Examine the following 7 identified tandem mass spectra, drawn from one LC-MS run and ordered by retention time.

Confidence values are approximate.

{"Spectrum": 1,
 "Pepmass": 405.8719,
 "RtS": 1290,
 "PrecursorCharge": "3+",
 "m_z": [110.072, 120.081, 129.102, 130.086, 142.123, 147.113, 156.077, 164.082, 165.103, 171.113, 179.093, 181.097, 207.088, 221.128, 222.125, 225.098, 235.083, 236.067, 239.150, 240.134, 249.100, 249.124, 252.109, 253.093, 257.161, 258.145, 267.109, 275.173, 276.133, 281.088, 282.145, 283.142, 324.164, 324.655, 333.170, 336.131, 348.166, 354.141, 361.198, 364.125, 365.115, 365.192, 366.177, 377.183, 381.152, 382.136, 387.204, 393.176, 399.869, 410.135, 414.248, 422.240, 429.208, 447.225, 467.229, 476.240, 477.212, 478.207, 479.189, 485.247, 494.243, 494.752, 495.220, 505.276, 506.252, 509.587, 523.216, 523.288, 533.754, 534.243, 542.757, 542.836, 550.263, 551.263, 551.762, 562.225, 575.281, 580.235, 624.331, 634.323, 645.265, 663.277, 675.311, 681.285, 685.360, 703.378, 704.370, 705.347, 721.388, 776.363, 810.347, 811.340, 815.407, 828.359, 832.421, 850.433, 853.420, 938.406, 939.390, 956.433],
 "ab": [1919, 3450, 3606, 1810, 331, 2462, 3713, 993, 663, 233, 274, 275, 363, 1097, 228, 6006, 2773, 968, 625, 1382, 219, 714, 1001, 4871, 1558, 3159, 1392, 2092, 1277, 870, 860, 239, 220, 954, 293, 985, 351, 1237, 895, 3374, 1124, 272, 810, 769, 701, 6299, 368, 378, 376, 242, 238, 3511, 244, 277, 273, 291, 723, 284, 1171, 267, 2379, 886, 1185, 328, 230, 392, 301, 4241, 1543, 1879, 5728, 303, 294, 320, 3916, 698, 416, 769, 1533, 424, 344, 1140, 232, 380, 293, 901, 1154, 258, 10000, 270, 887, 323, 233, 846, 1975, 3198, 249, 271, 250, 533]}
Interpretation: IN(deam)HEPTTFQK 0.99
Formula: C54H82N14O18 | Calculated monoisotopic mass: 1214.5932 Da | Bond coverage: 9 of 9 | Protein: Lipase member H (LIPH, Q8WWY8) | Neutral mass: 1214.594 Da
Peak annotations:
m/z 147.113: y1+ +K
m/z 275.173: y2+ +Q
m/z 422.240: y3+ +F
m/z 523.288: y4+ +T
m/z 624.331: y5+ +T
m/z 721.388: y6+ +P
m/z 361.198: y6++
m/z 850.433: y7+ +E
m/z 494.243: y8++ +H
m/z 551.762: y9++ +N(deam)
m/z 366.177: b3+ +IN(deam)H
m/z 495.220: b4+ +E
m/z 129.102: y1-H2O+
m/z 130.086: y1-NH3+
m/z 257.161: y2-H2O+
m/z 258.145: y2-NH3+
m/z 505.276: y4-H2O+
m/z 703.378: y6-H2O+
m/z 832.421: y7-H2O+
m/z 485.247: y8-H2O++
m/z 542.757: y9-H2O++
m/z 348.166: b3-H2O+
m/z 477.212: b4-H2O+
m/z 675.311: b6-H2O+
m/z 776.363: b7-H2O+
m/z 399.869: precursor-H2O+++
m/z 221.128: int TF-CO
m/z 225.098: int N(deam)H-CO
m/z 249.100: int HE-H2O
m/z 249.124: int TF
m/z 253.093: int N(deam)H
m/z 267.109: int HE
m/z 276.133: int FQ
m/z 364.125: int N(deam)HE-H2O
m/z 377.183: int TFQ
m/z 382.136: int N(deam)HE
m/z 447.225: int PTTF
m/z 479.189: int N(deam)HEP
m/z 575.281: int PTTFQ
m/z 110.072: imm H
m/z 120.081: imm F

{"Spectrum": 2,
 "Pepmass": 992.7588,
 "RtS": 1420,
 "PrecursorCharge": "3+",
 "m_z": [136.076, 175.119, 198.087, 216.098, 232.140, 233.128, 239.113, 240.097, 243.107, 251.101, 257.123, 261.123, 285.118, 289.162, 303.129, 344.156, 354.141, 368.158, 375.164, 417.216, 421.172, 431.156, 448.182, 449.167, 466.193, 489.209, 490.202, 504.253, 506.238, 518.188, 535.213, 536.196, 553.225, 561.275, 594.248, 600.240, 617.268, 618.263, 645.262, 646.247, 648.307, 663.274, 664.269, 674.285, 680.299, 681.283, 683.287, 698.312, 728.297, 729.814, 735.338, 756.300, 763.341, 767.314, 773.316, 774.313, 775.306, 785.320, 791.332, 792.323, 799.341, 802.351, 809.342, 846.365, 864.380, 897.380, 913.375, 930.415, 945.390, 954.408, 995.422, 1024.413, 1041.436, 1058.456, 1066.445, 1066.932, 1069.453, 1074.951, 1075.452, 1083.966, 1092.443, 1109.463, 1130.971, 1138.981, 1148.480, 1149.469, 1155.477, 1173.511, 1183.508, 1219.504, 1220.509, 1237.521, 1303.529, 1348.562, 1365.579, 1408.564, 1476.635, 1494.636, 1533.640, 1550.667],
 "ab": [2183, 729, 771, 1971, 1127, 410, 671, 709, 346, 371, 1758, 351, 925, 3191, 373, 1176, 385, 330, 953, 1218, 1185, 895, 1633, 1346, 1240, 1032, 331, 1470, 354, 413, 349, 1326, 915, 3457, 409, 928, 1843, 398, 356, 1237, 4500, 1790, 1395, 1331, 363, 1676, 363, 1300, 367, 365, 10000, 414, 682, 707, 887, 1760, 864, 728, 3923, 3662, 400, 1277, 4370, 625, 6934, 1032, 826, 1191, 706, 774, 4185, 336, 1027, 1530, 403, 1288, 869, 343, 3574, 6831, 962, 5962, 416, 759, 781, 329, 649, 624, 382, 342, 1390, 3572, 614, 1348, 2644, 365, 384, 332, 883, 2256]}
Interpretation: QSSYSQQPYNNQGQQQNMESSGSQGGR via the M+1 peak 0.90
Formula: C117H179N41O49S | Calculated monoisotopic mass: 2974.2496 Da | Bond coverage: 22 of 26 | Protein: TATA-binding protein-associated factor 2N (TAF15, Q92804) | Neutral mass: 2975.255 Da (M+1 peak)
Peak annotations:
m/z 175.119: y1+ +R
m/z 232.140: y2+ +G
m/z 289.162: y3+ +G
m/z 417.216: y4+ +Q
m/z 504.253: y5+ +S
m/z 561.275: y6+ +G
m/z 648.307: y7+ +S
m/z 735.338: y8+ +S
m/z 864.380: y9+ +E
m/z 995.422: y10+ +M
m/z 1109.463: y11+ +N
m/z 1237.521: y12+ +Q
m/z 1365.579: y13+ +Q
m/z 683.287: y13++
m/z 1550.667: y15+ +GQ
m/z 1083.966: y20++
m/z 216.098: b2+ +QS
m/z 303.129: b3+ +S
m/z 466.193: b4+ +Y
m/z 553.225: b5+ +S
m/z 681.283: b6+ +Q
m/z 809.342: b7+ +Q
m/z 1069.453: b9+ +PY
m/z 1183.508: b10+ +N
m/z 846.365: y9-H2O+
m/z 489.209: y10-H2O++
m/z 1092.443: y11-NH3+
m/z 1219.504: y12-H2O+
m/z 1348.562: y13-NH3+
m/z 674.285: y13-H2O++
m/z 1533.640: y15-NH3+
m/z 767.314: y15-NH3++
m/z 945.390: y18-NH3++
m/z 1074.951: y20-H2O++
m/z 1075.452: y20-NH3++
m/z 1138.981: y21-H2O++
m/z 198.087: b2-H2O+
m/z 285.118: b3-H2O+
m/z 448.182: b4-H2O+
m/z 449.167: b4-NH3+
m/z 535.213: b5-H2O+
m/z 536.196: b5-NH3+
m/z 663.274: b6-H2O+
m/z 791.332: b7-H2O+
m/z 792.323: b7-NH3+
m/z 1408.564: b12-NH3+
m/z 233.128: int PY-CO
m/z 243.107: int NQ
m/z 251.101: int SY
m/z 257.123: int QQ
m/z 261.123: int PY
m/z 344.156: int SQQ
m/z 375.164: int PYN
m/z 617.268: int PYNNQ
m/z 136.076: imm Y
m/z 1220.509: y12-H2O+ 13C

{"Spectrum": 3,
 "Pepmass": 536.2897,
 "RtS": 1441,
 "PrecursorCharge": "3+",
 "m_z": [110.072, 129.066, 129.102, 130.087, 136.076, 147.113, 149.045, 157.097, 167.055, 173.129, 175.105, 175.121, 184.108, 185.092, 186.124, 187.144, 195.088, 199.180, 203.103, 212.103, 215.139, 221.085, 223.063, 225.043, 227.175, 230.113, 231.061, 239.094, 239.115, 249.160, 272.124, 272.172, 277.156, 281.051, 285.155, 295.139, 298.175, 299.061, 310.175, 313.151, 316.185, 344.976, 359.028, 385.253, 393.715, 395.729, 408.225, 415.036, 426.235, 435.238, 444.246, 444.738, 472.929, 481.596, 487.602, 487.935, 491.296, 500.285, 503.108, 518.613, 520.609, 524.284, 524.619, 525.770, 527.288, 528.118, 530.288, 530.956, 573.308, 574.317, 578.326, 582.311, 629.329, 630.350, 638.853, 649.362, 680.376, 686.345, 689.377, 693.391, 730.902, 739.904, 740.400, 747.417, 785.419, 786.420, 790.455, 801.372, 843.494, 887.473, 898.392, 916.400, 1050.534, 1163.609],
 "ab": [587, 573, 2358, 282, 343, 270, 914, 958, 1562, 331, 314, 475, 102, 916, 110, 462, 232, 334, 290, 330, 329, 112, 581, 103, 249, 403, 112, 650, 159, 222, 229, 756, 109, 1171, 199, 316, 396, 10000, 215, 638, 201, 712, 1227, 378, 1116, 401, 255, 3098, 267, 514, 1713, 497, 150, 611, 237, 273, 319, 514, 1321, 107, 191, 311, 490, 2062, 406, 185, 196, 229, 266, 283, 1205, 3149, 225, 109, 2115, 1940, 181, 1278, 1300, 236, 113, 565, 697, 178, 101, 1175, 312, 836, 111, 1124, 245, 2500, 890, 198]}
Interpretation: GATTLIYTHASSKTR 0.99
Formula: C69H115N21O23 | Calculated monoisotopic mass: 1605.8475 Da | Bond coverage: 11 of 14 | Protein: Lipase member H (LIPH, Q8WWY8) | Neutral mass: 1605.847 Da
Peak annotations:
m/z 175.121: y1+ +R
m/z 491.296: y4+ +SKT
m/z 578.326: y5+ +S
m/z 649.362: y6+ +A
m/z 786.420: y7+ +H
m/z 393.715: y7++
m/z 887.473: y8+ +T
m/z 1050.534: y9+ +Y
m/z 525.770: y9++
m/z 1163.609: y10+ +I
m/z 582.311: y10++
m/z 638.853: y11++ +L
m/z 689.377: y12++ +T
m/z 739.904: y13++ +T
m/z 129.066: b2+ +GA
m/z 230.113: b3+ +T
m/z 444.246: b5+ +TL
m/z 573.308: y10-H2O++
m/z 680.376: y12-H2O++
m/z 730.902: y13-H2O++
m/z 212.103: b3-H2O+
m/z 313.151: b4-H2O+
m/z 426.235: b5-H2O+
m/z 530.288: precursor-H2O+++
m/z 298.175: int TTL-H2O
m/z 316.185: int TTL
m/z 110.072: imm H
m/z 136.076: imm Y
m/z 740.400: y13++ 13C

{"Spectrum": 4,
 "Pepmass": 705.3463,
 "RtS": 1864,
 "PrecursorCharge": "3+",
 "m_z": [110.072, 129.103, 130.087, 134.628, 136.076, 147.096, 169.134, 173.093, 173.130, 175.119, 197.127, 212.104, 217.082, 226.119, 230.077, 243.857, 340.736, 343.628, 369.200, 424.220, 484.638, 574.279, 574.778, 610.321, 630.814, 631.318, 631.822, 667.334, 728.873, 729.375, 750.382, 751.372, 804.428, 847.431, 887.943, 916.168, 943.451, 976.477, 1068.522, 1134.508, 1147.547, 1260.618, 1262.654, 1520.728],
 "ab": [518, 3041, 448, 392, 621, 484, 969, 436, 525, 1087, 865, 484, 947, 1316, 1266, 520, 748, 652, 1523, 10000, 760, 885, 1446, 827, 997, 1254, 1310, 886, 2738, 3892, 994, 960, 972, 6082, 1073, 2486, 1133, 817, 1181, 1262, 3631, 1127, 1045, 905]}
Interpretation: NPQSTEPVLGGGEPPFHGHR via the M+1 peak 0.90
Formula: C92H137N29O29 | Calculated monoisotopic mass: 2112.0137 Da | Bond coverage: 9 of 19 | Protein: Haloacid dehalogenase-like hydrolase domain-containing 5 (HDHD5, Q9BXW7) | Neutral mass: 2113.017 Da (M+1 peak)
Peak annotations:
m/z 175.119: y1+ +R
m/z 369.200: y3+ +GH
m/z 750.382: y6+ +PFH
m/z 847.431: y7+ +P
m/z 424.220: y7++
m/z 976.477: y8+ +E
m/z 1147.547: y11+ +GGG
m/z 574.279: y11++
m/z 1260.618: y12+ +L
m/z 630.814: y12++
m/z 728.873: y14++ +PV
m/z 212.104: b2+ +NP
m/z 169.134: int PV-CO
m/z 197.127: int PV
m/z 226.119: int PQ
m/z 110.072: imm H
m/z 574.778: y11++ 13C
m/z 631.318: y12++ 13C
m/z 631.822: y12++ 13C2
m/z 729.375: y14++ 13C

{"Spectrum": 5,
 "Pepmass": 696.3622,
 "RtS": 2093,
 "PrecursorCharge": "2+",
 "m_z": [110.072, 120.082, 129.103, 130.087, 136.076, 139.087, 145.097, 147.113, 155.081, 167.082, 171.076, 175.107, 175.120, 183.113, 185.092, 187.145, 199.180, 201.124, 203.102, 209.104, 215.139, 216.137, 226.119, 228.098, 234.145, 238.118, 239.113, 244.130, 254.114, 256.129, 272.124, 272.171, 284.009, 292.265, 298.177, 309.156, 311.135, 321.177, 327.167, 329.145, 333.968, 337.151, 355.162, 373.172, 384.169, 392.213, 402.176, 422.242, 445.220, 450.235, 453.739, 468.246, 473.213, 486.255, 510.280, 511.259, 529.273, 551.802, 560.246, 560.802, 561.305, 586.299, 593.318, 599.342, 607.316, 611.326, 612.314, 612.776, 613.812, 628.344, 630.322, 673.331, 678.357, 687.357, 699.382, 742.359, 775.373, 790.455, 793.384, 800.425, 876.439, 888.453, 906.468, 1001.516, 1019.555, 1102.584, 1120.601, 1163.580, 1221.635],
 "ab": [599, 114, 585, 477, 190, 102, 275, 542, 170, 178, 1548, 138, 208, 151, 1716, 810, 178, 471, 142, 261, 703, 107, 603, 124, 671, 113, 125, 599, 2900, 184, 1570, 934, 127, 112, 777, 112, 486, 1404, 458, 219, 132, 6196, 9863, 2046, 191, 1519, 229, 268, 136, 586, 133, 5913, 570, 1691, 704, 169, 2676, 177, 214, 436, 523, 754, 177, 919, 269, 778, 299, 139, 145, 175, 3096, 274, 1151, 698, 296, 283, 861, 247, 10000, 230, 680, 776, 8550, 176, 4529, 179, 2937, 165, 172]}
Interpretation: (ac)-GATTLIYTHASSK 0.99
Formula: C61H98N16O21 | Calculated monoisotopic mass: 1390.7092 Da | Bond coverage: 11 of 12 | Protein: Lipase member H (LIPH, Q8WWY8) | Neutral mass: 1390.710 Da
Peak annotations:
m/z 147.113: y1+ +K
m/z 234.145: y2+ +S
m/z 321.177: y3+ +S
m/z 392.213: y4+ +A
m/z 529.273: y5+ +H
m/z 630.322: y6+ +T
m/z 793.384: y7+ +Y
m/z 906.468: y8+ +I
m/z 453.739: y8++
m/z 1019.555: y9+ +L
m/z 510.280: y9++
m/z 1120.601: y10+ +T
m/z 560.802: y10++
m/z 611.326: y11++ +T
m/z 171.076: b2+ +(ac)-GA
m/z 272.124: b3+ +T
m/z 373.172: b4+ +T
m/z 486.255: b5+ +L
m/z 599.342: b6+ +I
m/z 129.103: y1-H2O+
m/z 130.087: y1-NH3+
m/z 216.137: y2-H2O+
m/z 511.259: y5-H2O+
m/z 612.314: y6-H2O+
m/z 775.373: y7-H2O+
m/z 888.453: y8-H2O+
m/z 445.220: y8-NH3++
m/z 1102.584: y10-H2O+
m/z 551.802: y10-H2O++
m/z 254.114: b3-H2O+
m/z 355.162: b4-H2O+
m/z 468.246: b5-H2O+
m/z 244.130: a3+
m/z 687.357: precursor-H2O++
m/z 175.107: int TT-CO
m/z 185.092: int TT-H2O
m/z 187.145: int TL-CO
m/z 203.102: int TT
m/z 209.104: int HA
m/z 215.139: int TL
m/z 239.113: int TH
m/z 384.169: int YTH-H2O
m/z 402.176: int YTH
m/z 473.213: int YTHA
m/z 110.072: imm H
m/z 136.076: imm Y
m/z 561.305: y10++ 13C

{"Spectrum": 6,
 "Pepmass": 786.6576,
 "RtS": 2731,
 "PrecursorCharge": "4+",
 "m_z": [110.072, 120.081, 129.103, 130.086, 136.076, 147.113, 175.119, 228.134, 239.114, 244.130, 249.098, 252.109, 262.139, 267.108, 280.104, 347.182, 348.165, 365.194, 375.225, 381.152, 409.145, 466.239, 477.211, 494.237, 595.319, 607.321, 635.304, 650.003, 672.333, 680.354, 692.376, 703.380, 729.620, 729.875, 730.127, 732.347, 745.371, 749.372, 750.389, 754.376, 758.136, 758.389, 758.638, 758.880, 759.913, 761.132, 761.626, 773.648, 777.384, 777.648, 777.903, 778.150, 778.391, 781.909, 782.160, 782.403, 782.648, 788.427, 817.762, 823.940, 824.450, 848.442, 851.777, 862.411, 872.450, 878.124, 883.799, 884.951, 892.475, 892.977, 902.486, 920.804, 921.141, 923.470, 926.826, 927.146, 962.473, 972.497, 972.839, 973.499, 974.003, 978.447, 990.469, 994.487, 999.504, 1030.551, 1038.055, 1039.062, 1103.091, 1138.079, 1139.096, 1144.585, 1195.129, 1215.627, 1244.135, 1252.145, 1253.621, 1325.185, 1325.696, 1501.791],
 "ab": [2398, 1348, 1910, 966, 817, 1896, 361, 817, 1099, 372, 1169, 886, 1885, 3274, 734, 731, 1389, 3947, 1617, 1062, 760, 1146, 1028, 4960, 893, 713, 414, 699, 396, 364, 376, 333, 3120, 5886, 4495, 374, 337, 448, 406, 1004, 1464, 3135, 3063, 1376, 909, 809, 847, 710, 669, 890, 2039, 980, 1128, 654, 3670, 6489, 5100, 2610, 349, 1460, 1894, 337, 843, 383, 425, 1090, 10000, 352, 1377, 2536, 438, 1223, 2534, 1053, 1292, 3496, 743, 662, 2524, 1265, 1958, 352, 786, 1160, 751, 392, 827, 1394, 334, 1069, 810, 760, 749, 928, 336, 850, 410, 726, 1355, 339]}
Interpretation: INHEPTTFQKYHQVSLLARFNQDLDK via the M+1 peak 0.90
Formula: C141H216N40O42 | Calculated monoisotopic mass: 3141.5996 Da | Bond coverage: 16 of 25 | Protein: Lipase member H (LIPH, Q8WWY8) | Neutral mass: 3142.601 Da (M+1 peak)
Peak annotations:
m/z 147.113: y1+ +K
m/z 262.139: y2+ +D
m/z 375.225: y3+ +L
m/z 732.347: y6+ +NQD
m/z 759.913: y13++
m/z 823.940: y14++ +Q
m/z 892.475: y15++ +H
m/z 595.319: y15+++
m/z 974.003: y16++ +Y
m/z 1038.055: y17++ +K
m/z 692.376: y17+++
m/z 817.762: y20+++ +TFQ
m/z 1325.185: y22++ +PT
m/z 883.799: y22+++
m/z 926.826: y23+++ +E
m/z 972.497: y24+++ +H
m/z 729.620: y24++++
m/z 758.136: y25++++ +N
m/z 228.134: b2+ +IN
m/z 365.194: b3+ +H
m/z 494.237: b4+ +E
m/z 962.473: b16++
m/z 703.380: b18+++ +LA
m/z 923.470: b23+++
m/z 999.504: b25+++ +LD
m/z 129.103: y1-H2O+
m/z 130.086: y1-NH3+
m/z 244.130: y2-H2O+
m/z 1501.791: y13-NH3+
m/z 347.182: b3-H2O+
m/z 348.165: b3-NH3+
m/z 477.211: b4-NH3+
m/z 466.239: a4+
m/z 781.909: precursor-H2O++++
m/z 782.160: precursor-NH3++++
m/z 381.152: int NHE
m/z 110.072: imm H
m/z 120.081: imm F
m/z 136.076: imm Y
m/z 729.875: y24++++ 13C
m/z 730.127: y24++++ 13C2
m/z 758.389: y25++++ 13C
m/z 758.638: y25++++ 13C2
m/z 892.977: y15++ 13C
m/z 972.839: y24+++ 13C
m/z 1325.696: y22++ 13C

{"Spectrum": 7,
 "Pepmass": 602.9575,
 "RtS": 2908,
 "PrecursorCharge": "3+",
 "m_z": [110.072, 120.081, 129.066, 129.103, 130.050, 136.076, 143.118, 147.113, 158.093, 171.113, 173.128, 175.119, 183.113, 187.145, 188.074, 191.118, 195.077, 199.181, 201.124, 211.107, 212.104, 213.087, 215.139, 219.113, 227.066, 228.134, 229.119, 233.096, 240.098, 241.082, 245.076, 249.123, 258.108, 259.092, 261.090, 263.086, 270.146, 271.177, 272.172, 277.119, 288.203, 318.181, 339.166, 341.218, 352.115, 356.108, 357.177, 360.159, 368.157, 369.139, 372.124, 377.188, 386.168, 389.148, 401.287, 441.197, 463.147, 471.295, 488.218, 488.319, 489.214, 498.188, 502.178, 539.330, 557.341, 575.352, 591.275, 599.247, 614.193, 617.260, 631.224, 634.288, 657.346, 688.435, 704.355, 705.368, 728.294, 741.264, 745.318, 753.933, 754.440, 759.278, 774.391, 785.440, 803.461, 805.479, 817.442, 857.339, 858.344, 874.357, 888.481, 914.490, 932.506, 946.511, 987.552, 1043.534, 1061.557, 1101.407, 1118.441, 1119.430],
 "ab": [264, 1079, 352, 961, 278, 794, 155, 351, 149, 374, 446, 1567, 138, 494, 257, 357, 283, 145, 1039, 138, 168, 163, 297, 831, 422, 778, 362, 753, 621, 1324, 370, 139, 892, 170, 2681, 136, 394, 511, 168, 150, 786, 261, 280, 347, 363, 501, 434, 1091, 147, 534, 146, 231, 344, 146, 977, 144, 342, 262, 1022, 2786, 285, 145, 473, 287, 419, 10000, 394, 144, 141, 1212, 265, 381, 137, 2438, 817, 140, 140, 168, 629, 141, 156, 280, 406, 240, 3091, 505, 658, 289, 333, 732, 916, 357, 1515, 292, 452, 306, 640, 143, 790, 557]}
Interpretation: MEVQEQEEDISSLIR via the M+1 peak 0.90
Formula: C74H124N20O30S | Calculated monoisotopic mass: 1804.8513 Da | Bond coverage: 13 of 14 | Protein: DNA-dependent protein kinase catalytic subunit (PRKDC, P78527) | Neutral mass: 1805.851 Da (M+1 peak)
Peak annotations:
m/z 175.119: y1+ +R
m/z 288.203: y2+ +I
m/z 401.287: y3+ +L
m/z 488.319: y4+ +S
m/z 575.352: y5+ +S
m/z 688.435: y6+ +I
m/z 803.461: y7+ +D
m/z 932.506: y8+ +E
m/z 1061.557: y9+ +E
m/z 261.090: b2+ +ME
m/z 360.159: b3+ +V
m/z 488.218: b4+ +Q
m/z 617.260: b5+ +E
m/z 745.318: b6+ +Q
m/z 874.357: b7+ +E
m/z 1118.441: b9+ +ED
m/z 158.093: y1-NH3+
m/z 271.177: y2-NH3+
m/z 471.295: y4-NH3+
m/z 557.341: y5-H2O+
m/z 914.490: y8-H2O+
m/z 1043.534: y9-H2O+
m/z 599.247: b5-H2O+
m/z 728.294: b6-NH3+
m/z 857.339: b7-NH3+
m/z 1101.407: b9-NH3+
m/z 233.096: a2+
m/z 173.128: int IS-CO
m/z 183.113: int IS-H2O
m/z 201.124: int IS
m/z 211.107: int EV-H2O
m/z 227.066: int ED-H2O
m/z 228.134: int VQ
m/z 229.119: int EV
m/z 240.098: int QE-H2O
m/z 241.082: int EE-H2O
m/z 245.076: int ED
m/z 258.108: int QE
m/z 259.092: int EE
m/z 339.166: int EVQ-H2O
m/z 357.177: int EVQ
m/z 368.157: int QEQ-H2O
m/z 386.168: int QEQ
m/z 502.178: int QEED
m/z 858.344: b7-NH3+ 13C

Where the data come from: Taxon: Homo sapiens. The peptides result from digestion with trypsin. Dissociation method: HCD.